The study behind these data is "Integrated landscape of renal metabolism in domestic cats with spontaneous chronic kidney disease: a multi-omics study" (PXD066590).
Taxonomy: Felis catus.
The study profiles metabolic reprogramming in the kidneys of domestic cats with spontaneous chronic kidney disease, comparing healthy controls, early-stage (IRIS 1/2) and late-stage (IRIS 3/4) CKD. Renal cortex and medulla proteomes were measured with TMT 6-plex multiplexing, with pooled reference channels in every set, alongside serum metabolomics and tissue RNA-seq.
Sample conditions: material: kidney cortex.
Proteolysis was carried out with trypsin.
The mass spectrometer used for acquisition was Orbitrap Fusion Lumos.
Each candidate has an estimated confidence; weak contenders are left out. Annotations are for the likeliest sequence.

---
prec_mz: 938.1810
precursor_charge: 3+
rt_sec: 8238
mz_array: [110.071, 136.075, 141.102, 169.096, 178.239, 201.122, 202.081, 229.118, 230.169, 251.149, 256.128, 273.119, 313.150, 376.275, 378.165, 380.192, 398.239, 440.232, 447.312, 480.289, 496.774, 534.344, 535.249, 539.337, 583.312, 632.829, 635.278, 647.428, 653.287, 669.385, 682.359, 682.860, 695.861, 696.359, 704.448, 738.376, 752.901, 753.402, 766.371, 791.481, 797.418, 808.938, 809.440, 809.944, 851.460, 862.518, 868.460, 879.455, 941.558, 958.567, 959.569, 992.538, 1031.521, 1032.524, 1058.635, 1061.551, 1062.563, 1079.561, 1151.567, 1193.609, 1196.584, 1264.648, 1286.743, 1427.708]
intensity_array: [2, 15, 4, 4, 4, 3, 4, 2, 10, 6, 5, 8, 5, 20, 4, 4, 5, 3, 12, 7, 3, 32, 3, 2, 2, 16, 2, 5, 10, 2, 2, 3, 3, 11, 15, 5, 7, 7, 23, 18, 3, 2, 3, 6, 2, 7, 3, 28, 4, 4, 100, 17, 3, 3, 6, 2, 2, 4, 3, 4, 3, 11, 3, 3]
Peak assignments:
mz,ion
376.275,y1 +K[+229.1629]
447.312,y2 +A
534.344,y3 +S
647.428,y4 +I
704.448,y5 +G
791.481,y6 +S
862.518,y7 +A
959.569,y8 +P
480.289,y8^2
1058.635,y9 +V
1286.743,y11 +DL
251.149,b2 +IH
380.192,b3 +E
653.287,b6 +TGD
766.371,b7 +I
879.455,b8 +I
440.232,b8^2
992.538,b9 +I
496.774,b9^2
1079.561,b10 +S
1193.609,b11 +N
1264.648,b12 +A
632.829,b12^2
1427.708,b13 +Y
941.558,y8-H2O
635.278,b6-H2O
1061.551,b10-H2O
738.376,a7
851.460,a8
141.102,int PA-CO
169.096,int PA
201.122,int IS
202.081,int SN
229.118,int DI
256.128,int PAS
273.119,int SNA
313.150,int PASG
378.165,int YVD
110.071,immonium H
136.075,immonium Y
230.169,cleaved tag
1062.563,b10-H2O+i
Putative peptide: IHETGDIIISNAYVDLVPASGISAK[+229.1629]
Est. probability: 99%
Elemental formula: C123[13C]4H207N30[15N]O40 | Theoretical neutral mass: 2811.5221 Da | Mass error: -0.3 ppm | Explained intensity: 84% | Bond coverage: 20 of 24 | Protein's organism: Felis catus | Order not shown by the fragments: I1-H2, T4-D6, D15-L16